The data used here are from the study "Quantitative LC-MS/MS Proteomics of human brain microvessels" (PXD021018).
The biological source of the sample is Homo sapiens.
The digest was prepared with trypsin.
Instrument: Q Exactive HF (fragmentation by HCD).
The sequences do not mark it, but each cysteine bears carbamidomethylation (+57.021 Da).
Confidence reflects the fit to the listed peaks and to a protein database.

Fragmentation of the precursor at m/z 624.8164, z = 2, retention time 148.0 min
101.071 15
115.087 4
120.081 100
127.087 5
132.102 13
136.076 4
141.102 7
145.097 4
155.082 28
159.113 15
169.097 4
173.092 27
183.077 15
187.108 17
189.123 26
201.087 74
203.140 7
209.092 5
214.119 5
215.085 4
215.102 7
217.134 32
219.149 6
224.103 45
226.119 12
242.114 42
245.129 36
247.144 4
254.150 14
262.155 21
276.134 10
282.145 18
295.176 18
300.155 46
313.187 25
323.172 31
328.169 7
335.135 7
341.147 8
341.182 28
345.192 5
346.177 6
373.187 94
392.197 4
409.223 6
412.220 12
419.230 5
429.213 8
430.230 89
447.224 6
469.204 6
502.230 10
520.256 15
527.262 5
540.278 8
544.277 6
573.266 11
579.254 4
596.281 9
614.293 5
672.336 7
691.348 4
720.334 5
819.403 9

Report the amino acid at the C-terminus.
A = alanine.

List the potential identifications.
#1 EAVFPFQPGSVA	very high

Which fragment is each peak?
189.12 y(2), 430.23 y(5), 201.09 b(2), 300.16 b(3), 447.22 b(4), 544.28 b(5), 691.35 b(6), 819.40 b(7), 412.22 y(5)-H2O, 540.28 y(6)-H2O, 183.08 b(2)-H2O, 282.15 b(3)-H2O, 429.21 b(4)-H2O, 173.09 a(2), 419.23 a(4), 224.10 internal PGS-H2O, 242.11 internal PGS, 341.18 internal PGSV, 373.19 internal PFQ, 392.20 internal FPF, 520.26 internal FPFQ, 527.26 internal PFQPG, 614.29 internal PFQPGS, 101.07 Q immonium, 120.08 F immonium

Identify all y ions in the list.
y2 and y5.

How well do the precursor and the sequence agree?
-0.3 ppm, based on a calculated m/z of 624.8166.

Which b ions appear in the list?
b2, b3, b4, b5, b6 and b7.

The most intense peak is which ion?
m/z 120.081 is F immonium: the immonium ion of phenylalanine.